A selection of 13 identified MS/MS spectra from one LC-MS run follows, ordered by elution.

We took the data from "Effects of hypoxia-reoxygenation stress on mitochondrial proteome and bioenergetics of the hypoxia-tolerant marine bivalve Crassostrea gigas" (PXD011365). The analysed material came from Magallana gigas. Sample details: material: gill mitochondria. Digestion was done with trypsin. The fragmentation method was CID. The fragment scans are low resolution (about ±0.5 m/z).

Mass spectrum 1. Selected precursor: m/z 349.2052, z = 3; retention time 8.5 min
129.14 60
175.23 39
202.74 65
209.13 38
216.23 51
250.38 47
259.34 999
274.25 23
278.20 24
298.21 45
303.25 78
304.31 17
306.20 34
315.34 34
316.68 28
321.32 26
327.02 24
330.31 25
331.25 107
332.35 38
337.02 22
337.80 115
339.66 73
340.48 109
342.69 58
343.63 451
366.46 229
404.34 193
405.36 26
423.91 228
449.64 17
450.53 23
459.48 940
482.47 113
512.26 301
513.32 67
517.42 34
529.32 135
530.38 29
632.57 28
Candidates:
  KADVDITKR (very high, 99%)
Monoisotopic mass: 1044.5928 Da
Matched intensity: 72%
Bonds covered: 8 of 8
What each peak is:
y(1)	175.23
y(3)^2	202.74
y(4)^2	259.34
b(3)-NH3	298.21
y(2)	303.25
b(3)	315.34
y(5)^2	316.68
p-H2O^3	343.63
y(6)^2	366.46
y(3)	404.34
y(3) isotope	405.36
y(7)^2	423.91
y(8)^2	459.48
y(4)	517.42
b(5)	529.32
b(5) isotope	530.38
y(5)	632.57

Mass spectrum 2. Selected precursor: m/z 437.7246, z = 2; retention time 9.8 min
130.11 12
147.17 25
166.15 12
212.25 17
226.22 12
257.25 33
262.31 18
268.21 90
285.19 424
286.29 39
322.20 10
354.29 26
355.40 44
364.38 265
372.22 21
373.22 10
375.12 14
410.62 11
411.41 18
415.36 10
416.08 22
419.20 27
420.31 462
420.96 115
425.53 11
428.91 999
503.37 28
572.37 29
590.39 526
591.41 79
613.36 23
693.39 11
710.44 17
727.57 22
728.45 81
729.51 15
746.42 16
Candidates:
  FHSQLDK (very high, 99%)
Monoisotopic mass: 873.4345 Da
Matched intensity: 75%
Bonds covered: 5 of 6
What each peak is:
y(1)	147.17
a(2)	257.25
b(2)-NH3	268.21
b(2)	285.19
b(3)-H2O	354.29
y(6)^2	364.38
b(3)	372.22
p-H2O^2	428.91
y(4)	503.37
y(5)-H2O	572.37
y(5)	590.39
y(5) isotope	591.41
b(5)	613.36
y(6)	727.57
b(6)	728.45
b(6) isotope	729.51

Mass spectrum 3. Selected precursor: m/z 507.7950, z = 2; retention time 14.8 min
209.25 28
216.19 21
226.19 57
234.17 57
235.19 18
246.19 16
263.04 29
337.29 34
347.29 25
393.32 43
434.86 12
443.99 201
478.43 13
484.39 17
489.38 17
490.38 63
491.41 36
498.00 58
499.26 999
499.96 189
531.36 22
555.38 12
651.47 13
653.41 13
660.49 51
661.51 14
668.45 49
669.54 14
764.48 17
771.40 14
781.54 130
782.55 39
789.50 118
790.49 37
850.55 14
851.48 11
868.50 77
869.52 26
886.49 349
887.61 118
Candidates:
  KPEEAIISK (very high, 99%)
Monoisotopic mass: 1013.5757 Da
Matched intensity: 77%
Bonds covered: 6 of 8
What each peak is:
b(2)-NH3	209.25
y(2)-H2O	216.19
b(2)	226.19
y(2)	234.17
b(3)-H2O	337.29
y(3)	347.29
y(8)^2	443.99
p-H2O^2	499.26
y(5)	531.36
y(6)	660.49
y(6) isotope	661.51
b(6)	668.45
b(6) isotope	669.54
b(7)	781.54
b(7) isotope	782.55
y(7)	789.50
y(7) isotope	790.49
b(8)-H2O	850.55
y(8)	886.49
y(8) isotope	887.61

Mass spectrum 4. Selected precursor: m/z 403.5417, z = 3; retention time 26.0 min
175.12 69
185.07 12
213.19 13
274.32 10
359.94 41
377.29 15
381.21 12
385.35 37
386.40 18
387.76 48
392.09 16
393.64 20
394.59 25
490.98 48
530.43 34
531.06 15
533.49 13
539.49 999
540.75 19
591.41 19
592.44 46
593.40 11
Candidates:
  MPNIGYGSNKK (high, 90%)
Monoisotopic mass: 1207.6019 Da
Matched intensity: 73%
Bonds covered: 2 of 10
What each peak is:
y(10)^3	359.94
y(9)^2	490.98
y(10)-H2O^2	530.43
y(10)^2	539.49

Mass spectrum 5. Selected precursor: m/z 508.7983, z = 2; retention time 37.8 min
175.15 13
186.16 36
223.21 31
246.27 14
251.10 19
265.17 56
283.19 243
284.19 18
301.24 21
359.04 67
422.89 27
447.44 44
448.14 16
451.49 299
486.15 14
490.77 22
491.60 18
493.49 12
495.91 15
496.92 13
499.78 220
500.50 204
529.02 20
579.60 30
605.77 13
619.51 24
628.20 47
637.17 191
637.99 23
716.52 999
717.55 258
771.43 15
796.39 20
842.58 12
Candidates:
  DGKPLFIAR (very high, 99%)
Monoisotopic mass: 1015.5815 Da
Matched intensity: 69%
Bonds covered: 6 of 8
What each peak is:
y(2)	246.27
b(3)-H2O	283.19
b(3)	301.24
y(7)^2	422.89
y(8)^2	451.49
p-H2O^2	499.78
y(5)	619.51
y(6)	716.52
y(6) isotope	717.55
b(8)	842.58

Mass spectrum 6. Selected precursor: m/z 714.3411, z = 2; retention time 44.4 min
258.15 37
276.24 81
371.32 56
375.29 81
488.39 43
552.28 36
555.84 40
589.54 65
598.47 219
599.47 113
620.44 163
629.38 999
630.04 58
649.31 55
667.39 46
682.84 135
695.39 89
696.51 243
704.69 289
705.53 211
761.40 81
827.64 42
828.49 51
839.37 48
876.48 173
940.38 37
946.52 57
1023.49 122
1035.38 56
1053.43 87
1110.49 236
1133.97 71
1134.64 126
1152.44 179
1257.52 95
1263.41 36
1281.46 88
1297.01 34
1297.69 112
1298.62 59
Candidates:
  AVFSM(+15.99)DGDTLVEK (very high, 99%)
Monoisotopic mass: 1426.6650 Da
Matched intensity: 62%
Bonds covered: 10 of 12
What each peak is:
y(2)-H2O	258.15
y(2)	276.24
y(3)	375.29
y(4)	488.39
b(5)	552.28
y(10)^2	555.84
y(5)	589.54
y(11)-H2O^2	620.44
y(11)^2	629.38
b(6)-H2O	649.31
b(6)	667.39
y(7)	761.40
b(8)	839.37
y(8)	876.48
b(9)	940.38
y(9)	1023.49
b(10)-H2O	1035.38
b(10)	1053.43
y(10)	1110.49
b(11)-H2O	1134.64
b(11)	1152.44
y(11)	1257.52
b(12)-H2O	1263.41
b(12)	1281.46

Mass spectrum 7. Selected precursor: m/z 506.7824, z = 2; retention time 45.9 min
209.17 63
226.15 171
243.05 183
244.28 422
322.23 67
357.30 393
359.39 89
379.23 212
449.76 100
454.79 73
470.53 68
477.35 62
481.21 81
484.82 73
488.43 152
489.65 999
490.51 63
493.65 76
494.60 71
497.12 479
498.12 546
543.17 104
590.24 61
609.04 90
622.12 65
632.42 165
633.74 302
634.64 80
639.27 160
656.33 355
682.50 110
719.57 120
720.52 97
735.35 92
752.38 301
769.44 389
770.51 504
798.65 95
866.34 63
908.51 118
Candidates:
  NQNWILPK (very high, 99%)
Monoisotopic mass: 1011.5502 Da
Matched intensity: 45%
Bonds covered: 5 of 7
What each peak is:
b(2)-NH3 or y(2)-H2O	226.15
b(2)	243.05
y(2)	244.28
y(3) or b(3)	357.30
y(7)^2	449.76
y(4)	470.53
p-H2O^2	498.12
b(4)	543.17
b(5)-NH3	639.27
y(5) or b(5)	656.33
b(6)	769.44
y(6)	770.51
b(7)	866.34

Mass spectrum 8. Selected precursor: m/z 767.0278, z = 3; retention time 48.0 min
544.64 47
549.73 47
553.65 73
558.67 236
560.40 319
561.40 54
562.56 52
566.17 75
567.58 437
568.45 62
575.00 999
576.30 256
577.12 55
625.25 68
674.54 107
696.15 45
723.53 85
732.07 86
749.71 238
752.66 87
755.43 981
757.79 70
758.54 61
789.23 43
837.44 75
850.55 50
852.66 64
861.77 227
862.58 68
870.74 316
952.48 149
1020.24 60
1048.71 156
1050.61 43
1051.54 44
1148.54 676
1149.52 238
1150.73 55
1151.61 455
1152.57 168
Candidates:
  LFDRGPYNSTPVDNYPSGDGK (high, 90%)
Monoisotopic mass: 2298.0553 Da
Matched intensity: 65%
Bonds covered: 8 of 20
What each peak is:
y(6)	560.40
b(10)-H2O^2	567.58
y(11)^2	575.00
b(10)^2	576.30
b(12)^2	674.54
b(13)^2	732.07
y(8)	837.44
b(15)-H2O^2 or b(15)-NH3^2	861.77
b(15)^2	870.74
y(9)	952.48
y(19)^2	1020.24
b(19)^2	1048.71
b(9)	1050.61
y(10)	1051.54
y(11)	1148.54
y(11) isotope	1149.52
b(10)	1151.61
b(10) isotope	1152.57

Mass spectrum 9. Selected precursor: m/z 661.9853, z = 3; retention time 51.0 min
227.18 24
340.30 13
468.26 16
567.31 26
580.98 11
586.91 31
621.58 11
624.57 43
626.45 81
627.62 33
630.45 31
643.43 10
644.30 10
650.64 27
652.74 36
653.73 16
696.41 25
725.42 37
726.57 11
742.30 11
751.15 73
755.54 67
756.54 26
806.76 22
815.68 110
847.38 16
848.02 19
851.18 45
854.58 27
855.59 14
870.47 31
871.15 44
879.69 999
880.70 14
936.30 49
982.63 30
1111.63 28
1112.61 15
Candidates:
  LLGAEYQM(+15.99)HTVSNYWR (high, 90%)
Monoisotopic mass: 1982.9309 Da
Matched intensity: 70%
Bonds covered: 6 of 15
What each peak is:
b(2)	227.18
y(14)^3	586.91
y(15)^3	624.57
b(11)^2	630.45
y(5)	725.42
y(5) isotope	726.57
y(11)^2	751.15
y(12)^2	815.68
y(13)^2	851.18
y(14)-H2O^2	870.47
y(14)^2	879.69
y(15)^2	936.30

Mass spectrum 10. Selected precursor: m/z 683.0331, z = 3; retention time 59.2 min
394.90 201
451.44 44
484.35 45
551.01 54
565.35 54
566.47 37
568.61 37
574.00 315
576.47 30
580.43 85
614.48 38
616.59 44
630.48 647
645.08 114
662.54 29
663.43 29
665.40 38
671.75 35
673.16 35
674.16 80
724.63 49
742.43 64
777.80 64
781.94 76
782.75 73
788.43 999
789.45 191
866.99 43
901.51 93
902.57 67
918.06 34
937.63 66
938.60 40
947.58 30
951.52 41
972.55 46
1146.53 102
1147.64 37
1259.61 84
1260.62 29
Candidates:
  LLQEPVPGIQALPDESNAR (high, 90%)
Monoisotopic mass: 2046.0746 Da
Matched intensity: 72%
Bonds covered: 6 of 18
What each peak is:
y(7)^2	394.90
y(8)^2	451.44
b(4)	484.35
y(10)^2	551.01
b(11)^2	574.00
y(5)	576.47
b(12)^2	630.48
b(6)-H2O	662.54
y(7)	788.43
y(7) isotope	789.45
y(8)	901.51
y(8) isotope	902.57
b(9)	947.58
y(9)	972.55
b(11)	1146.53
b(11) isotope	1147.64
b(12)	1259.61
b(12) isotope	1260.62

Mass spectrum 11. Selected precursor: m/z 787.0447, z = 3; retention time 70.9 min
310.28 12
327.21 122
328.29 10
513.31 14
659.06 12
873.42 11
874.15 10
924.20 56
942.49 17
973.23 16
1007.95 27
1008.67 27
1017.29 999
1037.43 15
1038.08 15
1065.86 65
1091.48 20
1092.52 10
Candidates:
  VWEPLHEEAPKDQWTWPPN (high, 90%)
Monoisotopic mass: 2358.1069 Da
Matched intensity: 89%
Bonds covered: 4 of 18
Protein: NADH dehydrogenase [ubiquinone] 1 alpha subcomplex subunit 5 (A0A8W8L022)
Species: Magallana gigas
What each peak is:
y(3)	327.21
b(15)^2	924.20
b(16)-H2O^2	1007.95
b(16)^2	1017.29
b(17)^2	1065.86
b(9)	1091.48
b(9) isotope	1092.52

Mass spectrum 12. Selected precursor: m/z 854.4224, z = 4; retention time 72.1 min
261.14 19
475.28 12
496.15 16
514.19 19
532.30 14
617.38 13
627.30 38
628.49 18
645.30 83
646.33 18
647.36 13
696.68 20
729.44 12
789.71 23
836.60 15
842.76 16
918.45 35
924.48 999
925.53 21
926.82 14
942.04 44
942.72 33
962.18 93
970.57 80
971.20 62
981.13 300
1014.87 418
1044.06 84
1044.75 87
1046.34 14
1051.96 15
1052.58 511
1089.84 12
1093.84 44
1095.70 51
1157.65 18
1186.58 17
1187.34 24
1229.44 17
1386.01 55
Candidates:
  MEITGIPTAEGEVFGPEMTPLKQEEYKFDK (high, 90%)
Monoisotopic mass: 3413.6411 Da
Matched intensity: 85%
Bonds covered: 9 of 29
What each peak is:
b(6)-H2O	627.30
b(6)-H2O isotope	628.49
b(6)	645.30
b(6) isotope	646.33
y(17)^3	696.68
y(24)^3	924.48
y(15)^2	942.04
y(25)^3 or y(16)-NH3^2	962.18
y(16)^2	970.57
y(26)^3	981.13
y(27)^3	1014.87
y(17)^2	1044.06
b(20)^2	1044.75
y(28)^3	1052.58
y(18)^2	1093.84
y(24)^2	1386.01

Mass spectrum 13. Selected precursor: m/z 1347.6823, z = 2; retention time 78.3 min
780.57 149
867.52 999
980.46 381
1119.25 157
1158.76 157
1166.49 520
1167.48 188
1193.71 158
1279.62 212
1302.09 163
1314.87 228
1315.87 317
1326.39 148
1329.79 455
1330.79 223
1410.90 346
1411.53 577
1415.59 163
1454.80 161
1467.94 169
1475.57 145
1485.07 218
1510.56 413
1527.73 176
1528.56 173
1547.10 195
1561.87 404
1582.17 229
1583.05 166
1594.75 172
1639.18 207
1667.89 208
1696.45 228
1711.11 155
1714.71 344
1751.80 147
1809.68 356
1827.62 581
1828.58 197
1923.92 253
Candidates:
  SLTGLEAVGDTLEELWISYNNIEK (high, 90%)
Monoisotopic mass: 2693.3436 Da
Matched intensity: 31%
Bonds covered: 7 of 23
What each peak is:
y(6)	780.57
y(7)	867.52
y(8)	980.46
y(9)	1166.49
y(9) isotope	1167.48
y(10)	1279.62
b(14)	1415.59
b(16)	1714.71
y(14)	1751.80
y(16)	1923.92